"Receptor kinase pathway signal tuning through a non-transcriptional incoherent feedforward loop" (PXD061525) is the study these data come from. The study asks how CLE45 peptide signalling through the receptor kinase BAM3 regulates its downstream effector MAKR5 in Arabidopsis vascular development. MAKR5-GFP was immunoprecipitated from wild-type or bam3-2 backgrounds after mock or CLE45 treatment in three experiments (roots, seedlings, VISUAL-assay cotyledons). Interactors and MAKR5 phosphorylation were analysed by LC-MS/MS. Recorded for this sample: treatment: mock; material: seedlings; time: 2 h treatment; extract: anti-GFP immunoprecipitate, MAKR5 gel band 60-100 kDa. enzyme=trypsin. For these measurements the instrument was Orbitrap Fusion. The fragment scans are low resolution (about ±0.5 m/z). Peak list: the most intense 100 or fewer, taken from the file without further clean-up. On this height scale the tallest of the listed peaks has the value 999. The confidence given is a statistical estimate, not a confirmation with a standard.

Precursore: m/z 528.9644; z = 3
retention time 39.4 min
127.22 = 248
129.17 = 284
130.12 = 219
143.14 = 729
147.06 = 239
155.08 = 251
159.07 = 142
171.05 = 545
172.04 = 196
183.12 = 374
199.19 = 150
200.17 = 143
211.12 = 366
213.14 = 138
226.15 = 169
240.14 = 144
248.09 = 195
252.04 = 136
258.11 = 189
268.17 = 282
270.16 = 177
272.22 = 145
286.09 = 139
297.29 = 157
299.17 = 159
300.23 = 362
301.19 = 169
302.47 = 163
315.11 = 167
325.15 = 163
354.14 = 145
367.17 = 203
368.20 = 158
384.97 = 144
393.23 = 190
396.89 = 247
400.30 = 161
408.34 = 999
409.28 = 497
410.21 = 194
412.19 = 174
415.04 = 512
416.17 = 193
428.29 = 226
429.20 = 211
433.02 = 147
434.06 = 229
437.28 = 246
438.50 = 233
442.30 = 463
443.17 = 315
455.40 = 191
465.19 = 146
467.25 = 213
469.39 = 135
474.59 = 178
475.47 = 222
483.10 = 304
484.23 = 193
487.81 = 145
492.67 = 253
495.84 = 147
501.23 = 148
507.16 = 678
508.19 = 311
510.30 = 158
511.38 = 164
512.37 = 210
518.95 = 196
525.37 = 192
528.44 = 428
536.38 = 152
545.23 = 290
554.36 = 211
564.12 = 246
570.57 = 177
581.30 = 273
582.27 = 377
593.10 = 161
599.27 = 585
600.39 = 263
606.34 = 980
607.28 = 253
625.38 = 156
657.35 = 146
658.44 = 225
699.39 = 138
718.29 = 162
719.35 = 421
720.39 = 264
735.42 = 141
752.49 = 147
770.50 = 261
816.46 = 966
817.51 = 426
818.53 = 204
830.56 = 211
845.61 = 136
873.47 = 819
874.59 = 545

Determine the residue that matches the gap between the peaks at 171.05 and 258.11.
Gap of 87.06 observed, consistent with residue mass 87.03 for serine (S).

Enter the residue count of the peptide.
Peptide length = 16 residues.

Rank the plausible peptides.
VASGLGNLGPLVVC[Carbamidomethyl]TK
Assignment confidence: 99%
Runners-up: none found

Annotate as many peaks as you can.
y1 147.06
y2 248.09
y3 408.34
y4 507.16
y5 606.34
y6 719.35
y7 816.46
y8 873.47
y8++ 437.28
b2 171.05
b3 258.11
b4 315.11
b7 599.27
b3-H2O 240.14
b6-H2O 467.25
b7-H2O 581.30
b7-NH3 582.27
a2 143.14
b5 or y8-H2O++ 428.29
y4 M+1 508.19
b7 M+1 600.39
y5 M+1 607.28
y7 M+1 817.51
y8 M+1 874.59

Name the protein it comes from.
60S ribosomal export protein NMD3 (AT9943_LOCUS6298, A0A7G2EB84), residues 386 to 401; the same sequence is also encoded elsewhere (other genes: 3).

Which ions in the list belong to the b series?
b2, b3, b4 and b7.

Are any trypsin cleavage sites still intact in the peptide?
No missed cleavages.